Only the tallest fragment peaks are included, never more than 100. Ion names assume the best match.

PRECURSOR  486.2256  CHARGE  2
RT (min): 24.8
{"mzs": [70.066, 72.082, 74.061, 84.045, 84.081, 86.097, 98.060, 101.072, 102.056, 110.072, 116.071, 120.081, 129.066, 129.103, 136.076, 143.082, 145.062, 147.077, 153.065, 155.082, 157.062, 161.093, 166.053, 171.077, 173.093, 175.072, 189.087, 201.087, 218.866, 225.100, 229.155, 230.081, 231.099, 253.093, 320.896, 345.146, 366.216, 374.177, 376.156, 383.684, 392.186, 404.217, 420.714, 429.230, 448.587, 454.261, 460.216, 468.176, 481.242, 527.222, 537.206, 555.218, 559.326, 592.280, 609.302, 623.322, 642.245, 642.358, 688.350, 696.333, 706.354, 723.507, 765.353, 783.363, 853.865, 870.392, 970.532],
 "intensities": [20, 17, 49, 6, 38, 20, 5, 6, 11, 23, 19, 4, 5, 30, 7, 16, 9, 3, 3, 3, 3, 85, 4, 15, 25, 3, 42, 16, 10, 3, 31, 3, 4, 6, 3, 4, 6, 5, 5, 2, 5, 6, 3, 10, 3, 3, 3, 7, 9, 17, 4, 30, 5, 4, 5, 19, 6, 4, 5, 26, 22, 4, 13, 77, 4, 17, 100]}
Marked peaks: y2 +PL = 229.155 | y3 +H = 366.216 | y4 +D = 481.242 | y5 +Q = 609.302 | y6 +S = 696.333 | y7 +S = 783.363 | y7²⁺ = 392.186 | y8 +S = 870.392 | b2 +TS = 189.087 | y5-NH3 = 592.280 | y7-H2O = 765.353 | b2-H2O = 171.077 | b4-H2O = 345.146 | a1 = 74.061 | a2 = 161.093 | int SS-CO = 147.077 | int SS-H2O = 157.062 | int SS = 175.072 | int DH-CO = 225.100 | int DH = 253.093 | immonium P = 70.066 | immonium Q-NH3 = 84.045 | immonium L/I = 86.097 | immonium Q = 101.072 | immonium H = 110.072
Candidate peptides:
1) TSSSQDHPL 99%
Modified residues: none
Formula: C39H62N12O17
Theoretical neutral mass: 970.4356 Da
Precursor mass error: +1.1 ppm
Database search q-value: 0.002
Protein match: Zinc finger protein 318 (ZNF318, Q5VUA4)
Observed mass: 970.437 Da
Order not shown by the fragments: P8-L9

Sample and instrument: Sample: Homo sapiens. Recorded for this sample: extract: MHC class I immunoprecipitated peptides. Peptides analyzed as is, no protease digest. What were the spectra measured on? orbitrap.